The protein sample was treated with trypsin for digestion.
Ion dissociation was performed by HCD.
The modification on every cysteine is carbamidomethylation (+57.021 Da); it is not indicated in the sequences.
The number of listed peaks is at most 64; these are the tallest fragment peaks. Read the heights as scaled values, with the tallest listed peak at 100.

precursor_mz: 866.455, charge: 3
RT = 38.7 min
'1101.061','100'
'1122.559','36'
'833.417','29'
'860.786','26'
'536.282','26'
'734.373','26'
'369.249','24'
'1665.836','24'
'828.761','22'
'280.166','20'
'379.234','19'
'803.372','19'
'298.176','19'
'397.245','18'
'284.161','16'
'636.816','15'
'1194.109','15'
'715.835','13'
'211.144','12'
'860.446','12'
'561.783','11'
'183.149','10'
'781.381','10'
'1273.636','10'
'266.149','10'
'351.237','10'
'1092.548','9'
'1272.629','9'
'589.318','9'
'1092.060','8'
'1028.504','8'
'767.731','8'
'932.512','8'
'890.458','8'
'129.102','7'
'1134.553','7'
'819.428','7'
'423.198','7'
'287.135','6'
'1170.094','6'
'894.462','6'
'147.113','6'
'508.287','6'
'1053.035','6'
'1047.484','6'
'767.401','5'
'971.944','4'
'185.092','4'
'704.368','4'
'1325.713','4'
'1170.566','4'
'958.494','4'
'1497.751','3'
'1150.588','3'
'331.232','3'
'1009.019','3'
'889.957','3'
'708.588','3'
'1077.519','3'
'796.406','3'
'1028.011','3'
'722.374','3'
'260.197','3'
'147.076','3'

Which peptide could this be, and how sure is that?
LPSVPSTHLPAGPAPKVDEDEEALK
Probability correct: 99%

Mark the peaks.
{"y1-H2O": 129.102, "y1": 147.113, "a2": 183.149, "internal PS": 185.092, "b2": 211.144, "y2": 260.197, "internal PAP": 266.149, "b3-H2O": 280.166, "internal PSV": 284.161, "b3": 298.176, "y3": 331.232, "a4": 369.249, "b4-H2O": 379.234, "b4": 397.245, "internal PSTH": 423.198, "internal PSTHL": 536.282, "y5": 589.318, "y11++": 636.816, "y22+++": 767.401, "y22+++ iso1": 767.731, "y23+++": 796.406, "b8": 819.428, "y24+++": 828.761, "y16++": 833.417, "prec-H2O+++": 860.446, "prec-NH3+++": 860.786, "y17++": 889.957, "b9": 932.512, "y18++": 958.494, "y19++": 1009.019, "y9": 1047.484, "y21-H2O++": 1092.060, "y21-NH3++": 1092.548, "y21++": 1101.061, "y22++": 1150.588, "y23++": 1194.109, "y11": 1272.629, "y11 iso1": 1273.636, "b14": 1325.713, "y14": 1497.751, "y16": 1665.836}